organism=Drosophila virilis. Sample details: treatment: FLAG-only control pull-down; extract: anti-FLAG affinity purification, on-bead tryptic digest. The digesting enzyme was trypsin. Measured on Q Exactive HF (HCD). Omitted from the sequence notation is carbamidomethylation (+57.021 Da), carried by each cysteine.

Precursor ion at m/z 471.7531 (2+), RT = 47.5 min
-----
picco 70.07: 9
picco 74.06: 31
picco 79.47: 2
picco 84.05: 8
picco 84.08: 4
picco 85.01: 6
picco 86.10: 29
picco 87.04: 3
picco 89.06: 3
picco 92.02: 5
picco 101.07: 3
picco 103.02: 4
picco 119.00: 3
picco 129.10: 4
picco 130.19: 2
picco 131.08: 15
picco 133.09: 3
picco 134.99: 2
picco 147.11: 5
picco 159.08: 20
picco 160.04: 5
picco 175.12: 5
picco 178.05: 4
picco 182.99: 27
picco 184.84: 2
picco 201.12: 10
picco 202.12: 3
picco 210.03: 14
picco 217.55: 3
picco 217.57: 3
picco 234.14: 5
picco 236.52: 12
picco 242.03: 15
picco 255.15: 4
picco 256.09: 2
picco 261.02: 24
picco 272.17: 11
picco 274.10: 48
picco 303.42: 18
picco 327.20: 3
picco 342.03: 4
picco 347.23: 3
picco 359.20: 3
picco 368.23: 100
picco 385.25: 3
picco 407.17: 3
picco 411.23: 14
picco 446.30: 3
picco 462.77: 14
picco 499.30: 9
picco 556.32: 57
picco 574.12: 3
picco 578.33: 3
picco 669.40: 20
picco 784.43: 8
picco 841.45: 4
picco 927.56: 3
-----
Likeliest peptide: TGDIGNLPR 99%
Calculated mass: 941.4930 Da; Precursor mass error: -1.5 ppm; Matched intensity: 59%; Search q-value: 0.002; From protein: SANT domain-containing protein (Dvir\GJ16605, A0A0Q9W733); Protein's organism: Drosophila virilis; Precursor neutral mass: 941.492 Da; Order taken from the database: none
Ions assigned:
70.07  imm P
74.06  a1
86.10  imm L/I
131.08  a2
159.08  b2
175.12  y1
255.15  y2-NH3
256.09  b3-H2O
272.17  y2
274.10  b3
368.23  y3-NH3
385.25  y3
499.30  y4
556.32  y5
669.40  y6
784.43  y7
841.45  y8